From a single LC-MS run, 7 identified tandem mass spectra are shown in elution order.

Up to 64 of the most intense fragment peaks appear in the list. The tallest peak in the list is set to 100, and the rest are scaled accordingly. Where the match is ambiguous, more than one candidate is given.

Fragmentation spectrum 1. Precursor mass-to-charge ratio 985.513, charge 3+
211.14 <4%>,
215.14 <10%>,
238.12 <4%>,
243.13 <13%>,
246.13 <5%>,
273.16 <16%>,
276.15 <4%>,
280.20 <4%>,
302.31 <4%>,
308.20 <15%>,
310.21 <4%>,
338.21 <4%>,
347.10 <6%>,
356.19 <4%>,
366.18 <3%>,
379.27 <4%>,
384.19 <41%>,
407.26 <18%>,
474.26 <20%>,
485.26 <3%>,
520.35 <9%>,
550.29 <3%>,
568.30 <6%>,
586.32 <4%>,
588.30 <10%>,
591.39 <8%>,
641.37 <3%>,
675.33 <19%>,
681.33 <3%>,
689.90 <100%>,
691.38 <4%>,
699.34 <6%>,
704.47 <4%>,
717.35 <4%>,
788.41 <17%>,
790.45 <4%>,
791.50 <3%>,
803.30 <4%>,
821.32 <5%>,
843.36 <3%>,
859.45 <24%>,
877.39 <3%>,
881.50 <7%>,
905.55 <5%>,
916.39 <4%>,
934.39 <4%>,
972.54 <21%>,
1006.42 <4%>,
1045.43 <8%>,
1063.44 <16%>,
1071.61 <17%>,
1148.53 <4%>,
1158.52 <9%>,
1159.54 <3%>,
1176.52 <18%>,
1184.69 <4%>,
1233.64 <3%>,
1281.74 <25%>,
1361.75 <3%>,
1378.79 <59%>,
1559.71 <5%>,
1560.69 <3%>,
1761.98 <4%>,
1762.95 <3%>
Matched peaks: y2+ = 276.15 | y4+ = 474.26 | y5+ = 588.30 | y6+ = 675.33 | y7+ = 788.41 | y8+ = 859.45 | y9+ = 972.54 | y10+ = 1071.61 | y11+ = 1184.69 | y12+ = 1281.74 | y12++ = 641.37 | y13+ = 1378.79 | y13++ = 689.90 | b2+ = 243.13 | b4+ = 485.26 | b6+ = 717.35 | b7+ = 877.39 | b8+ = 1006.42 | b9+ = 1063.44 | b10+ = 1176.52 | b3-H2O+ = 338.21 | b5-H2O+ = 568.30 | b6-H2O+ = 699.34 | b9-H2O+ = 1045.43 | b10-H2O+ = 1158.52 | a2+ = 215.14 | a10+ = 1148.53 | int(PI) = 211.14 | int(PPI) = 308.20 | int(PIV) = 310.21 | int(C[Carbamidomethyl]EG) = 347.10 | int(TGQP) = 384.19 | int(PPIV) = 407.26 | int(PPIVL) = 520.35 | int(PPIVLA) = 591.39
Hits:
* EILETMC[Carbamidomethyl]EGLP[Oxidation]TGQPPIVLALSNPTEK selected as M+1 - high
Monoisotopic mass: 2952.4824 Da; Precursor neutral mass: 2953.517 Da (M+1 peak)

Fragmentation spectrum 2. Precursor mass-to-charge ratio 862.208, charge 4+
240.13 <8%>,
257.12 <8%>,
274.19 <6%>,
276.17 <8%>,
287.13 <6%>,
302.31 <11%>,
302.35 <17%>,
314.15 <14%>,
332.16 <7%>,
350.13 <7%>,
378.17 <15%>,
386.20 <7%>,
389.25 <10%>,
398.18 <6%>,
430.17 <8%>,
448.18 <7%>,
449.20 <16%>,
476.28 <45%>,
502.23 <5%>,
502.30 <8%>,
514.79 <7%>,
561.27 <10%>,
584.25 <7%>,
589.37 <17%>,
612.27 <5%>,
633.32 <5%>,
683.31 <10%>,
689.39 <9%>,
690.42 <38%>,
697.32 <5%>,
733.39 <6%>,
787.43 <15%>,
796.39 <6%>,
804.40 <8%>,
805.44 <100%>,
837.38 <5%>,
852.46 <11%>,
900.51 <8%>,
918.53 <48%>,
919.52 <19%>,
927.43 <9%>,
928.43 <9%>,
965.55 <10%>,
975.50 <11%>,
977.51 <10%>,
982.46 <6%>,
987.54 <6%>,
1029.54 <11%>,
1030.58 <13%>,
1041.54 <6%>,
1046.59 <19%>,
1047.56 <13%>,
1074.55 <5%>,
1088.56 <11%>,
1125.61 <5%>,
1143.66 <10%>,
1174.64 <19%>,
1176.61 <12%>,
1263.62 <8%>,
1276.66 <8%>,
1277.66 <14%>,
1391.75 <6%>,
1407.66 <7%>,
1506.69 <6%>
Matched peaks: y2+ = 276.17 | y3+ = 389.25 | y4+ = 476.28 | y5+ = 589.37 | y6+ = 690.42 | y7+ = 805.44 | y8+ = 918.53 | y9+ = 1046.59 | y11+ = 1174.64 | b3+ = 378.17 | b4+ = 449.20 | b5+ = 612.27 | b6+ = 683.31 | b7+ = 796.39 | b8+ = 927.43 | y7-H2O+ = 787.43 | y8-H2O+ = 900.51 | y9-NH3+ = 1029.54 | y9-H2O++ = 514.79 | y16-H2O++ = 852.46 | b11-H2O+ = 1263.62 | int(GAQ) = 257.12 | int(DYA) = 350.13
Hits:
* VDYAYALMEKPISIKDVFSVGAQIDTISITR selected as M+2 - very high
Monoisotopic mass: 3442.8058 Da; Precursor neutral mass: 3444.803 Da (M+2 peak)

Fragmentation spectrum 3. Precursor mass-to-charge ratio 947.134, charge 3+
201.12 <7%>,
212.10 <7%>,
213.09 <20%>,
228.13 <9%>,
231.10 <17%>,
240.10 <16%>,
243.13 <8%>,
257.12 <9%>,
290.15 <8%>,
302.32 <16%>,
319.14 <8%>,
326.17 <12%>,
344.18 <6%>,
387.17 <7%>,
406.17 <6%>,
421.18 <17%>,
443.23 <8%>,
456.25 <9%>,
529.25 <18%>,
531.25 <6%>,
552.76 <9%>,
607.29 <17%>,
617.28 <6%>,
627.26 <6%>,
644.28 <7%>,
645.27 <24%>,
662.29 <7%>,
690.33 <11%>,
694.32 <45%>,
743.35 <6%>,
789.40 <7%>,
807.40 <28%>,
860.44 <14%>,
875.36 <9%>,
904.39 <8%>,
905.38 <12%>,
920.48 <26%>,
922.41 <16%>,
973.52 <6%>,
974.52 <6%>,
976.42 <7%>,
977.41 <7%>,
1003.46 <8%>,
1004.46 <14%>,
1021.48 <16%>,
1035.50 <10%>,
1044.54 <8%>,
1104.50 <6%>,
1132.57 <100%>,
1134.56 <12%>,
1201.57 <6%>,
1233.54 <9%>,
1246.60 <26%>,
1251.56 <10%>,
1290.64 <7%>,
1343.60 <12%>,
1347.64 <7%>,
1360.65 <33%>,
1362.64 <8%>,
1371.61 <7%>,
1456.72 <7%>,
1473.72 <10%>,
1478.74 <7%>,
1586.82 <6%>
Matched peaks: y2+ = 290.15 | y3+ = 421.18 | y5+ = 607.29 | y6+ = 694.32 | y7+ = 807.40 | y8+ = 920.48 | y9+ = 1035.50 | y10+ = 1132.57 | y11+ = 1246.60 | y12+ = 1360.65 | y13+ = 1473.72 | y14+ = 1586.82 | b2+ = 257.12 | b6+ = 662.29 | b8+ = 922.41 | b9+ = 1021.48 | b11+ = 1251.56 | y7-H2O+ = 789.40 | y12-NH3+ = 1343.60 | y13-NH3+ = 1456.72 | b2-NH3+ = 240.10 | b3-NH3+ = 387.17 | b6-H2O+ = 644.28 | b6-NH3+ = 645.27 | b8-H2O+ = 904.39 | b8-NH3+ = 905.38 | b9-H2O+ = 1003.46 | b9-NH3+ = 1004.46 | b10-H2O+ = 1104.50 | b11-H2O+ = 1233.54 | b12-NH3+ = 1347.64 | int(VT) = 201.12 | int(NP) = 212.10 | int(PD) = 213.09 | int(LN) = 228.13 | int(TE) = 231.10 | int(EL) = 243.13 | int(FGN) = 319.14 | int(PDL) = 326.17 | int(TEL) = 344.18 | int(FGNS) = 406.17
Hits:
* QQFGNSPYVTELLNNPDLLSSVMDR selected as M+2 - very high
Monoisotopic mass: 2836.3702 Da; Precursor neutral mass: 2838.380 Da (M+2 peak)

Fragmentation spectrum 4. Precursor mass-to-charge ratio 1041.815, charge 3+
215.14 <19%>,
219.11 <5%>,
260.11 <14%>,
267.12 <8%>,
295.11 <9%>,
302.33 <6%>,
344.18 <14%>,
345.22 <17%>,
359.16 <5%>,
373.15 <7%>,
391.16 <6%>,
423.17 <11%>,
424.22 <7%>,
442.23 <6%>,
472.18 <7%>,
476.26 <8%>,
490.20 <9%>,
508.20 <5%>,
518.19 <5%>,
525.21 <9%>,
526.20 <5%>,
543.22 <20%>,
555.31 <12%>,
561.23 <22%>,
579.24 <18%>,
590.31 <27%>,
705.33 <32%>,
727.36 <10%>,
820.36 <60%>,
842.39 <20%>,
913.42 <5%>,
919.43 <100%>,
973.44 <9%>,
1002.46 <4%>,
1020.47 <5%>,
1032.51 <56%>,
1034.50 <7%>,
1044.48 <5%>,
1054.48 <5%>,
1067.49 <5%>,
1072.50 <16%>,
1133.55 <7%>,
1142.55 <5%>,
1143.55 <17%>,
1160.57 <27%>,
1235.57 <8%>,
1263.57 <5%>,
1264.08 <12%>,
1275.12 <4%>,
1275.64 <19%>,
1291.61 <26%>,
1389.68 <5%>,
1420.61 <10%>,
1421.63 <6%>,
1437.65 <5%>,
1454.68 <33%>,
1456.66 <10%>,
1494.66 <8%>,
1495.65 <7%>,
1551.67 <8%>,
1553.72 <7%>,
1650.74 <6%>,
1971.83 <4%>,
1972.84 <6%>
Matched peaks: y3+ = 345.22 | y4+ = 476.26 | y5+ = 590.31 | y6+ = 705.33 | y8+ = 919.43 | y9+ = 1032.51 | y10+ = 1160.57 | y11+ = 1291.61 | y12+ = 1454.68 | b6+ = 579.24 | b11+ = 1020.47 | b12+ = 1133.55 | y10-H2O+ = 1142.55 | y10-NH3+ = 1143.55 | y12-NH3+ = 1437.65 | b4-H2O+ = 359.16 | b5-H2O+ = 490.20 | b6-H2O+ = 561.23 | b11-H2O+ = 1002.46 | int(MQ) = 260.11 | int(YM-CO) = 267.12 | int(YM) = 295.11 | int(TSMA) = 391.16 | int(YMQ) = 423.17 | int(PGSSI) = 442.23 | int(PGSSII) = 555.31
Hits:
* TSTSMAPGSSIIGDDM[Oxidation]VYMQIVDDNMGIR selected as M+3 - high
Monoisotopic mass: 3119.3920 Da; Protein: phosphoenolpyruvate carboxykinase (GTP) (QR46_2100, A0A132NV30); Species: Giardia duodenalis; Precursor neutral mass: 3122.423 Da (M+3 peak)

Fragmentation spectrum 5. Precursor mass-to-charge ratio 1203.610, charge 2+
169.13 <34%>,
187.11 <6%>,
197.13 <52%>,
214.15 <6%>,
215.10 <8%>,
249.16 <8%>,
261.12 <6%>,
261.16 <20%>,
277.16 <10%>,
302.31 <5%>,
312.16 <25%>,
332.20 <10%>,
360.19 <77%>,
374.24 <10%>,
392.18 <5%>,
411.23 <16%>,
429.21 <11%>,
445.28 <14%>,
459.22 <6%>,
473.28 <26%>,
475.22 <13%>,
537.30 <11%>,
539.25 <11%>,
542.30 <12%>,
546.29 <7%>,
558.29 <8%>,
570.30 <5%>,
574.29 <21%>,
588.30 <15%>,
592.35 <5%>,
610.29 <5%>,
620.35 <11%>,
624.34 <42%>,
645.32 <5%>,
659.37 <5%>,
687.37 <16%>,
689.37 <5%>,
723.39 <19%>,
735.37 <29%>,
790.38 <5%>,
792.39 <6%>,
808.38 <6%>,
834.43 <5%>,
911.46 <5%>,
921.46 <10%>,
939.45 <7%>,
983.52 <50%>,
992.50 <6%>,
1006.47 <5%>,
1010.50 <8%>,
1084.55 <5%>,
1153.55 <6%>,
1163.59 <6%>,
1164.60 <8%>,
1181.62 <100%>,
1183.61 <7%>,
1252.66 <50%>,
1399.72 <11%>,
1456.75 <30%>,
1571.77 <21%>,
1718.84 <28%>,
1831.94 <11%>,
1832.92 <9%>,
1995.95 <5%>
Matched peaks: y2+ = 261.16 | y3+ = 374.24 | y4+ = 537.30 | y5+ = 624.34 | y8+ = 983.52 | y10+ = 1181.62 | y11+ = 1252.66 | y12+ = 1399.72 | y13+ = 1456.75 | y14+ = 1571.77 | y15+ = 1718.84 | y16+ = 1831.94 | b2+ = 215.10 | b3+ = 312.16 | b4+ = 411.23 | b5+ = 574.29 | b6+ = 687.37 | b7+ = 834.43 | b10+ = 1153.55 | y10-NH3+ = 1164.60 | a2+ = 187.11 | a5+ = 546.29 | a6+ = 659.37 | int(VP-CO) = 169.13 | int(VP) = 197.13 | int(YL-CO) = 249.16 | int(PY) = 261.12 | int(YL) = 277.16 | int(PVY) = 360.19 | int(PTPY) = 459.22 | int(PVYL) = 473.28 | int(YLFD) = 539.25 | int(PTPYV) = 558.29 | int(PYVSY) = 610.29 | int(PVYLF) = 620.35 | int(PVYLFD) = 735.37
Hits:
* DVPVYLFDGFAPTPYVSYLNK selected as M+1 - very high
Monoisotopic mass: 2404.1991 Da; Precursor neutral mass: 2405.205 Da (M+1 peak)

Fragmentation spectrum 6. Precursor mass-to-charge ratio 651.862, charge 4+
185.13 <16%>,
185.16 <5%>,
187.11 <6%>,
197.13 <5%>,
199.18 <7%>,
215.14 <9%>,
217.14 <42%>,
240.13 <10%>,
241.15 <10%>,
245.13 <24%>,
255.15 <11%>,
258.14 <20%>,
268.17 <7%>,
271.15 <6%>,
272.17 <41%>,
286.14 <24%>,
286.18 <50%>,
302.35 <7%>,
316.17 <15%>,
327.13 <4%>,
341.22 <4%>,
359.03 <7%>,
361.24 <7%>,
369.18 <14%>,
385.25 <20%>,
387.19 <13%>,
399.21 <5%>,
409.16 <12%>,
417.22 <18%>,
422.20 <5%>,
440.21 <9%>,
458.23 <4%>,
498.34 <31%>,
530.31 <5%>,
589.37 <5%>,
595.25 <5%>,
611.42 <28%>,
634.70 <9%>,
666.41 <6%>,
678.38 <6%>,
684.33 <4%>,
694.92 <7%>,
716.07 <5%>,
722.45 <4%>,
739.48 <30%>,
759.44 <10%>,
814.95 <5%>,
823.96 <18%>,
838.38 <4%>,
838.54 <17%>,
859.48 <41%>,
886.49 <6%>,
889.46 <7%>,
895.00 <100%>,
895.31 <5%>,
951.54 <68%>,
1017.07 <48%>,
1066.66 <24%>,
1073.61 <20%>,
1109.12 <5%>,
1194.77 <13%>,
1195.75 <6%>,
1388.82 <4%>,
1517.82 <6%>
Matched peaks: y2+ = 272.17 | y3+ = 385.25 | y4+ = 498.34 | y5+ = 611.42 | y6+ = 739.48 | y7+ = 838.54 | y9+ = 1066.66 | y10+ = 1194.77 | y11++ = 666.41 | y12+ = 1388.82 | y12++ = 694.92 | y13++ = 759.44 | y14++ = 823.96 | y15++ = 859.48 | y16++ = 895.00 | y17++ = 951.54 | y17+++ = 634.70 | y18++ = 1017.07 | y18+++ = 678.38 | y19++ = 1073.61 | y19+++ = 716.07 | y20++ = 1109.12 | b3+ = 286.14 | b4+ = 387.19 | b5+ = 458.23 | y2-NH3+ = 255.15 | y6-NH3+ = 722.45 | y10-NH3++ = 589.37 | y14-H2O++ = 814.95 | y16-NH3++ = 886.49 | b4-H2O+ = 369.18 | b5-H2O+ = 440.21 | b7-H2O+ = 684.33 | a3+ = 258.14 | int(AL) = 185.13 | int(IT-H2O) = 197.13 | int(IT) = 215.14 | int(LM-CO) = 217.14 | int(LM) = 245.13 | int(ITA-H2O) = 268.17 | int(ITA) = 286.18 | int(ALM) = 316.17 | int(IVQ) = 341.22 | int(TALM) = 417.22
Hits:
* DGITALMIAAEEGHKDIVQLLIPR selected as M+1 - very high
Monoisotopic mass: 2602.4153 Da; Protein: Kinase/ NEK / Serine/threonine protein kinase (QR46_0386, A0A132NZM4); Species: Giardia duodenalis; Precursor neutral mass: 2603.419 Da (M+1 peak)

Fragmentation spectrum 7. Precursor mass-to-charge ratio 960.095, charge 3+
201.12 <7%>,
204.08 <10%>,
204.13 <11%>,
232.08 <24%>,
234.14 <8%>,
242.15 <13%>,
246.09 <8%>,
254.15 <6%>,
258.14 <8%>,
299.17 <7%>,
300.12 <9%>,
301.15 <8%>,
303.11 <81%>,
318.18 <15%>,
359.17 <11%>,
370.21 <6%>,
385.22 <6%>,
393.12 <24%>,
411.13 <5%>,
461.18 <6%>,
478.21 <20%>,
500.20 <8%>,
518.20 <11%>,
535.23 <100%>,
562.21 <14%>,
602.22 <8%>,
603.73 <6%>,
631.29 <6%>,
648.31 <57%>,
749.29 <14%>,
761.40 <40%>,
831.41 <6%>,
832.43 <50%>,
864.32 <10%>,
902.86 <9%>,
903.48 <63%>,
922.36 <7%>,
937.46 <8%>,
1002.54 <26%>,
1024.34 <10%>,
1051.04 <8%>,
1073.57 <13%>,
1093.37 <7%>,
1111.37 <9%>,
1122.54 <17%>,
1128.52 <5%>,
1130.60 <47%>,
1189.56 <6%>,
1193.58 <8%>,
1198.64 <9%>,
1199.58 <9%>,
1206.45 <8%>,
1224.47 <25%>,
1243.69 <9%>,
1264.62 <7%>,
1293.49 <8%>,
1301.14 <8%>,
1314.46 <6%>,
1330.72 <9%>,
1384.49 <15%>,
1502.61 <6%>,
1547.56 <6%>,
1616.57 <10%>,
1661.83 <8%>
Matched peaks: y2+ = 204.13 | y3+ = 318.18 | y4+ = 478.21 | y5+ = 535.23 | y6+ = 648.31 | y7+ = 761.40 | y8+ = 832.43 | y9+ = 903.48 | y10+ = 1002.54 | y11+ = 1073.57 | y12+ = 1130.60 | y13+ = 1243.69 | y14+ = 1330.72 | b2+ = 232.08 | b3+ = 303.11 | b6+ = 602.22 | b7+ = 749.29 | b8+ = 864.32 | b9+ = 1024.34 | b10+ = 1111.37 | b11+ = 1224.47 | b12+ = 1384.49 | b13+ = 1547.56 | y3-NH3+ = 301.15 | y4-NH3+ = 461.18 | y5-NH3+ = 518.20 | y6-NH3+ = 631.29 | b10-H2O+ = 1093.37 | b11-H2O+ = 1206.45 | b14-H2O+ = 1616.57 | a2+ = 204.08 | int(SL) = 201.12 | int(LGA) = 242.15 | int(SLG) = 258.14 | int(GAVA) = 299.17 | int(PSD) = 300.12 | int(C[Carbamidomethyl]YS-H2O) = 393.12 | int(C[Carbamidomethyl]YS) = 411.13 | int(PSDFD) = 562.21
Hits:
* C[Carbamidomethyl]AAPSDFDC[Carbamidomethyl]SLC[Carbamidomethyl]YSLGAVAAILGC[Carbamidomethyl]NGK selected as M+1 - very high
Monoisotopic mass: 2876.2602 Da; Protein: Pyrophosphate--fructose 6-phosphate 1-phosphotransferase (QR46_3734, A0A132NQE0); Species: Giardia duodenalis; Precursor neutral mass: 2877.263 Da (M+1 peak)

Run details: Sample source (organism): Giardia duodenalis assemblage B. The study tests how stable transfection with a plasmid expressing a foreign gene (E. coli glucuronidase A, GusA, with a puromycin resistance marker) changes the whole proteome of Giardia lamblia WBC6 trophozoites. Untransfected and GusA-transfected trophozoites were compared by label-free shotgun proteomics with three biological replicates each and three repeat injections. Trophozoite pellets lysed in 8 M urea, reduced, alkylated, acetone precipitated, trypsin digested; 500 ng injected in triplicate on EASY-nLC 1000 C18 60 min gradient, Q Exactive HF, top-15 data-dependent acquisition. The sample: strain: WBC6; material: trophozoites; genotype: wild type (untransfected); medium: modified TYI-S-33. Protein digestion was performed with trypsin. Acquired on Q Exactive HF with HCD.